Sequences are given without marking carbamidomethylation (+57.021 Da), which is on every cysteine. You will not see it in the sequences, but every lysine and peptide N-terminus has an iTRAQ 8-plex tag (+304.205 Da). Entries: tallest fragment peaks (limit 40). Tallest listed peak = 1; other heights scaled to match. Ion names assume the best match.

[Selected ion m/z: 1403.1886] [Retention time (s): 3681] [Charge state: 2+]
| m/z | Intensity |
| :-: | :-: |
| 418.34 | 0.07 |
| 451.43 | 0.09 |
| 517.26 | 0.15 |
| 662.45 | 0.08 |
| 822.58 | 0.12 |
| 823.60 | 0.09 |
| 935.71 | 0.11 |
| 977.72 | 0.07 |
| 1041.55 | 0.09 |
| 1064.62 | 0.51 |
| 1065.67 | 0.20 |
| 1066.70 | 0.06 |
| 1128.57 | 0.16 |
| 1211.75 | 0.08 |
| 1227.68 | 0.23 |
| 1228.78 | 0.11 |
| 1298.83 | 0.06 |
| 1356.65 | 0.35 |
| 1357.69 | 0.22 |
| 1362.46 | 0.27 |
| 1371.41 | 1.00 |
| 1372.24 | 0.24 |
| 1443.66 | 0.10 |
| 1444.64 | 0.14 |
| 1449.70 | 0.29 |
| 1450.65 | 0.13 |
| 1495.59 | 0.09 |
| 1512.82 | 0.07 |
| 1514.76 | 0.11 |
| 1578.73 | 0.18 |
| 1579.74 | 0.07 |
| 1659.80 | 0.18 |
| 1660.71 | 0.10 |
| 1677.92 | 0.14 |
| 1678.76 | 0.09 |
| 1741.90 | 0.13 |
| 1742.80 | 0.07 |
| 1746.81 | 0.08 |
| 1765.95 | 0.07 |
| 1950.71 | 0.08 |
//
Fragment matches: 418.34 = b1, 451.43 = y1, 517.26 = b2, 822.58 = b4, 935.71 = b5, 1041.55 = y6, 1064.62 = b6, 1065.67 = b6 13C, 1128.57 = y7, 1227.68 = b7, 1228.78 = b7 13C, 1356.65 = b8, 1357.69 = b8 13C, 1362.46 = y9, 1443.66 = b9, 1449.70 = y10, 1450.65 = y10 13C, 1512.82 = b10-H2O, 1578.73 = y11, 1579.74 = y11 13C, 1659.80 = b11-H2O, 1660.71 = b11-H2O 13C, 1677.92 = b11, 1678.76 = b11 13C, 1741.90 = y12, 1742.80 = y12 13C, 1746.81 = b12-H2O, 1950.71 = b14
Interpretation: IVSW[Dioxidation]LEYESSFSGEEM[Oxidation]QK
Match probability: 85%
Also possible: something else - 15%
Precursor mass error: -1.8 ppm; Bonds covered: 12 of 17; Source protein: Peptidyl-prolyl cis-trans isomerase FKBP4 (Fkbp4, Q9QVC8); Neutral mass: 2804.363 Da; Order not fixed by the main ion series: S3-W4, S10-F11, G13-E14, E15-Q17

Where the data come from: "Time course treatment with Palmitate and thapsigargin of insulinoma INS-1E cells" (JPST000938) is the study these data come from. The sample derives from Rattus rattus. Conditions of this sample: material: INS-1E insulinoma cells; strain: INS-1E. enzyme=trypsin. The peptide ions were fragmented by CID; the mass spectrometer was LTQ Orbitrap Velos. Fragments were measured at unit resolution, so match them within 0.5 m/z.